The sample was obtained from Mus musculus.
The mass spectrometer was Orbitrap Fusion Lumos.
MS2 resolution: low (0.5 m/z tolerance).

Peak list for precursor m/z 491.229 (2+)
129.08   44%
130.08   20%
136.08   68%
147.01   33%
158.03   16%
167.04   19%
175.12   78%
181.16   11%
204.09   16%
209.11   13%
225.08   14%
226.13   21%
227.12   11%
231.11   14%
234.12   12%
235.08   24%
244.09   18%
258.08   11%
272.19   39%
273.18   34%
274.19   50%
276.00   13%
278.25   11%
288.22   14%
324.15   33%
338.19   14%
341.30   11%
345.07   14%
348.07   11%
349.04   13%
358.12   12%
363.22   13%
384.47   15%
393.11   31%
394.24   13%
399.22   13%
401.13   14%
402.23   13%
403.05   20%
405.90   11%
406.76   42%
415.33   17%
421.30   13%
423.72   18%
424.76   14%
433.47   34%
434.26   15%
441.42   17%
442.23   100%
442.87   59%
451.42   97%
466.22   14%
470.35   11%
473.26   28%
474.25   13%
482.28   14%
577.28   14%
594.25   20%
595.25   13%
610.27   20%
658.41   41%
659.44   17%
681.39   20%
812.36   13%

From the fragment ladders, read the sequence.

A neutral mass of 980.443 Da follows from the precursor at m/z 491.229 with charge 2+.

From the C-terminus, the y series, with water plus one proton (19.018) as its origin:
y1 175.12: +156.10 = R
y2 274.19: +99.07 = V
y? 658.41: +384.22 = unidentified residues
Delta mass, final y ion to intact peptide (MH+): 323.04 = a gap that fits H + W (order open)

These singly charged ions give only part of the sequence: {323.04}{384.22}VR.

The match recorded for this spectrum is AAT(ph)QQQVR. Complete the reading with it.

323.04 Da is AAT(ph), whose residues add up to 323.088.
384.22 Da is QQQ, whose residues add up to 384.176.
Peptide mass: 980.444 Da (calculated).

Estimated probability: 0.98
Fragment ions: 175.12 y1, 226.13 b3-98, 274.19 y2, 324.15 b3, 406.76 y7-98^2, 442.23 precursor-98^2, 610.27 b6-98, 658.41 y5, 659.44 y5 13C, 812.36 y7-98